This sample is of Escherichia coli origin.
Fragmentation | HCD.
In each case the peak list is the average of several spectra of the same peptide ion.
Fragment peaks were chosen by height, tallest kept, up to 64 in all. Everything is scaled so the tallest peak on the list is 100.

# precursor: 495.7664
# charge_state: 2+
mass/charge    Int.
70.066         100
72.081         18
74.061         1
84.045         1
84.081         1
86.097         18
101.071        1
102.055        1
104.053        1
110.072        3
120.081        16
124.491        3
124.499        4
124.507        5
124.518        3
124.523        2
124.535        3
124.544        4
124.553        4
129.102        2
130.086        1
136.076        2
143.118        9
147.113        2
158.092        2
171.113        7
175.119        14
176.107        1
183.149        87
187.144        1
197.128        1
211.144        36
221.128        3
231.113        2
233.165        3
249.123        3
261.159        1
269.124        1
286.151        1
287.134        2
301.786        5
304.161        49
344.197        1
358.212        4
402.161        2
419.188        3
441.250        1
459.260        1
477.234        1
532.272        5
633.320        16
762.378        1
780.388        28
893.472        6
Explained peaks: P immonium at 70.066, T immonium at 74.061, E-H2O immonium at 84.045, L/I immonium at 86.097, E immonium at 102.055, F immonium at 120.081, y1-NH3 at 158.092, y1 at 175.119, a2 at 183.149, b2 at 211.144, internal FT-CO at 221.128, internal FT-H2O at 231.113, internal LF-CO at 233.165, internal FT at 249.123, internal LF at 261.159, y2-H2O at 286.151, y2-NH3 at 287.134, y2 at 304.161, b3 at 358.212, y3-NH3 at 402.161, y3 at 419.188, b4-H2O at 441.250, b4 at 459.260, internal FTLD at 477.234, y4 at 532.272, y5 at 633.320, y6-H2O at 762.378, y6 at 780.388, y7 at 893.472
Top hit: PLFTLDER
Confidence: 99%
Monoisotopic mass: 989.5182 Da | Matched intensity: 82% | Bonds covered: 7 of 7